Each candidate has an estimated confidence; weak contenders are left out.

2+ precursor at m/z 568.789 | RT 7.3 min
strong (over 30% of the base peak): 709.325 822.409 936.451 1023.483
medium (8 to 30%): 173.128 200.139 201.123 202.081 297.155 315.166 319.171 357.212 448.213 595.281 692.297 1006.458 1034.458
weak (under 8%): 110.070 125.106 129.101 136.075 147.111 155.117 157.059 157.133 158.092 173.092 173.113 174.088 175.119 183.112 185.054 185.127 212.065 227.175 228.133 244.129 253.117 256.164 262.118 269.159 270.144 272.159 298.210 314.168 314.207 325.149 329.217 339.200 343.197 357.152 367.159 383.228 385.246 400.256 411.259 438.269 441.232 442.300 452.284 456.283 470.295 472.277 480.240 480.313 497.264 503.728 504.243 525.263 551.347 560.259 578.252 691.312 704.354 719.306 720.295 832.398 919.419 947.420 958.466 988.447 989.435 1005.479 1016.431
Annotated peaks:
ion	m/z
y(1)-NH3	158.092
a(2)	173.128
int(SN-CO)	174.088
y(1)	175.119
b(2)-H2O	183.112
int(NI-CO)	200.139
b(2)	201.123
int(SN)	202.081
int(NI)	228.133
int(NF)	262.118
b(3)-H2O	297.155
b(3)	315.166
y(3)	319.171
y(4)	448.213
y(9)-NH3²⁺	503.728
int(INFE)	504.243
b(5)-NH3	525.263
y(5)-NH3	578.252
y(5)	595.281
y(6)-H2O	691.312
y(6)-NH3	692.297
y(6)	709.325
y(7)	822.409
y(8)-NH3	919.419
y(8)	936.451
y(9)-H2O	1005.479
y(9)-NH3	1006.458
y(9)	1023.483
Sequence: ISNINFEGSR (near certain)
Chemical formula: C48H77N15O17
Explained intensity: 74%
Precursor neutral mass: 1135.563 Da
Order not shown by the fragments: G8-S9

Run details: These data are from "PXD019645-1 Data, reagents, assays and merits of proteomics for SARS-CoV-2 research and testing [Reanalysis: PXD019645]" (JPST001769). The proteins were cleaved with trypsin. Spectra from Orbitrap Fusion Lumos.